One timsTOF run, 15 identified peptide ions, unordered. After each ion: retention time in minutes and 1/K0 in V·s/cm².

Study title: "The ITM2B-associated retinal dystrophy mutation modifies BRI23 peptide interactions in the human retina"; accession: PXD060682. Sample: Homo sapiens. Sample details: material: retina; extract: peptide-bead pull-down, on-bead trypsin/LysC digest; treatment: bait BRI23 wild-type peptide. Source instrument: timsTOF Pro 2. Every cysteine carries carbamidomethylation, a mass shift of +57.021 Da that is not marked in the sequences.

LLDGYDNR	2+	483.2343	13.9	0.833
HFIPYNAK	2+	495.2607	12.9	0.906
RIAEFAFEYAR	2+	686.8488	28.8	1.004
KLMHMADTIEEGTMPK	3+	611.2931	20.0	0.885
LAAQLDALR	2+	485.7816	22.9	0.828
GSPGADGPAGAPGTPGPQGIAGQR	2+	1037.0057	17.4	1.162
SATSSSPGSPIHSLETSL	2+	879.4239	31.5	1.108
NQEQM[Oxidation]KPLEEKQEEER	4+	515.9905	9.2	0.798
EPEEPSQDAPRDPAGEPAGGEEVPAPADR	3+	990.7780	16.6	0.996
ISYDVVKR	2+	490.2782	12.8	0.845
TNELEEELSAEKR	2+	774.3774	20.9	1.039
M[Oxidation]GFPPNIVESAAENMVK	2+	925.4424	41.0	1.157
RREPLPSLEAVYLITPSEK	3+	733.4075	34.7	0.893
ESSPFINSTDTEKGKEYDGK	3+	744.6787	14.0	0.980
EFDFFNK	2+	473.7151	31.8	0.803